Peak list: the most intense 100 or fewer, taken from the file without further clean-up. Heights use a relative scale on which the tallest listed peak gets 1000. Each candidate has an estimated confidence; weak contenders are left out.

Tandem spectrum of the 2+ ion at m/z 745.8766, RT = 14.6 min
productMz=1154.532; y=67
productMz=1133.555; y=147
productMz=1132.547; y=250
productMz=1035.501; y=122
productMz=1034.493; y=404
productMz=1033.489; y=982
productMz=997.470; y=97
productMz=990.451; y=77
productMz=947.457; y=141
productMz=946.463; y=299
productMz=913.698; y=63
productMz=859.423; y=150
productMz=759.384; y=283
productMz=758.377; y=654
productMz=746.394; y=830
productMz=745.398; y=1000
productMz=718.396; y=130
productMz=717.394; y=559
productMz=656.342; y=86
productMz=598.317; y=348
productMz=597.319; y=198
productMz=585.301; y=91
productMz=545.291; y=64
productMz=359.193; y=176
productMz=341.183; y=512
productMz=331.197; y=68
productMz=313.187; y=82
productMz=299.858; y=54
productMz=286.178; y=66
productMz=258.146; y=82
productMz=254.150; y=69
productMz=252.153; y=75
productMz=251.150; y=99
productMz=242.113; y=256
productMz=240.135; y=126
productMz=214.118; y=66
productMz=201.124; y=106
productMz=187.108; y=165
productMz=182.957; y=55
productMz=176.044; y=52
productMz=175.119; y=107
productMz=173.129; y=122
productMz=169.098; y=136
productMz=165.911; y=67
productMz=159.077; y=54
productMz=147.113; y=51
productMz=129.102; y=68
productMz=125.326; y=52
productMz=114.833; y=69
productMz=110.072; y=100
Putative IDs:
1. VSATVSSTPSSNTPR | 99%
PTMs: none
Formula: C60H103N19O25
Theoretical neutral mass: 1489.7372 Da
Precursor error: +0.9 ppm
Intensity explained: 50%
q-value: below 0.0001
Precursor neutral mass: 1489.739 Da
Explained peaks:
175.12 → y1
758.38 → y7
859.42 → y8
946.46 → y9
1033.49 → y10
1132.55 → y11
187.11 → b2
258.15 → b3
359.19 → b4
545.29 → b6
169.10 → b2-H2O
240.14 → b3-H2O
341.18 → b4-H2O
331.20 → a4
159.08 → int. SA
173.13 → int. TV-CO
201.12 → int. TV
759.38 → y7 iso1
1034.49 → y10 iso1
1035.50 → y10 iso2
1133.56 → y11 iso1

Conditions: The digestion used trypsin. Fragmentation | HCD.